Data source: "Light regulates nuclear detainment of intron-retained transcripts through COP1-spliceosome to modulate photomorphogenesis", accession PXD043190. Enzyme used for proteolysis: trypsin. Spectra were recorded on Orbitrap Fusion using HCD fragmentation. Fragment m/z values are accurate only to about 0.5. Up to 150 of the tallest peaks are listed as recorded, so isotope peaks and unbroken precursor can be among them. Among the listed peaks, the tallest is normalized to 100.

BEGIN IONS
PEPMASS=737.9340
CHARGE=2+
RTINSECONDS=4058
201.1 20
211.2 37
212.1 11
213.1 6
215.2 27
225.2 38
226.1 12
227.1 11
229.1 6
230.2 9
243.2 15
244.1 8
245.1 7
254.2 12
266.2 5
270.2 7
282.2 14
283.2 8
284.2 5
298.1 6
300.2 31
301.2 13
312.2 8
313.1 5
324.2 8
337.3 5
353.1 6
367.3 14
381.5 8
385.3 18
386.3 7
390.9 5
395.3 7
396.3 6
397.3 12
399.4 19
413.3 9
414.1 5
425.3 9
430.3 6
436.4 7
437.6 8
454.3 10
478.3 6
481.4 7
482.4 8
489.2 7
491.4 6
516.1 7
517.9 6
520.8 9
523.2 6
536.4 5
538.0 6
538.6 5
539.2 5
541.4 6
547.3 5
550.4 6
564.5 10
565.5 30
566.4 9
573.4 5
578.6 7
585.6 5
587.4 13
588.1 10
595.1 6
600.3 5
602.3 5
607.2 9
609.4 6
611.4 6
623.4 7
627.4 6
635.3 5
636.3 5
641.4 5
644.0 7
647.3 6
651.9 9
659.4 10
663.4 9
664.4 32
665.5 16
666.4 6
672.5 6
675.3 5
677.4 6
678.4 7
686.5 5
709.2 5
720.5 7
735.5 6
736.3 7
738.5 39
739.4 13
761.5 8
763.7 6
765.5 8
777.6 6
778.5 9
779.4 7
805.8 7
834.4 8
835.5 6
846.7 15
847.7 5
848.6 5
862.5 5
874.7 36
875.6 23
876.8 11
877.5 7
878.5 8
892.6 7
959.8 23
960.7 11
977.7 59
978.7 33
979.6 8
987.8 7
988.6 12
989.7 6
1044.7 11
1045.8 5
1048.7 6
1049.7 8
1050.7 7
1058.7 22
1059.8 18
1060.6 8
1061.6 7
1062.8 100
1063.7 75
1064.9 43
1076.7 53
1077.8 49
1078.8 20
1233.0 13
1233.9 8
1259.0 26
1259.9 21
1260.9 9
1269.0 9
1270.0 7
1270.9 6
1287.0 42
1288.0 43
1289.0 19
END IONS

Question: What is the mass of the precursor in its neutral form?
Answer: Taking the proton mass 1.00728 off the m/z and then multiplying by 2 gives 1473.853 Da.

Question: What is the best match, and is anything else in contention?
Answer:
#1 ELGLPVRPDVPLIG, probability 0.99

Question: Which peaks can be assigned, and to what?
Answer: a2 = 215.2, b2-H2O = 225.2, b2 = 243.2, b3-H2O = 282.2, b3 = 300.2, a4 = 385.3, b4-H2O = 395.3, y4 = 399.4, b4 = 413.3, a5 = 482.4, b6 = 609.4, b7 = 765.5, b9 = 977.7, b9 13C = 978.7, y10-H2O = 1044.7, a10 = 1048.7, b10-H2O = 1058.7, b10-H2O 13C = 1059.8, y10 = 1062.8, y10 13C = 1063.7, b10 = 1076.7, y12 = 1233.0, y12 13C = 1233.9, b12 = 1287.0

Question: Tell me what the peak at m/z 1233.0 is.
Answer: At m/z 1233.0 the ion is y12, which denotes the last 12 residues (GLPVRPDVPLIG), charge 1+.

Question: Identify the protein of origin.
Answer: Starch synthase 2, chloroplastic/amyloplastic (SS2, Q9MAC8), residues 597 to 610 (not unique: other genes encoding it, 2).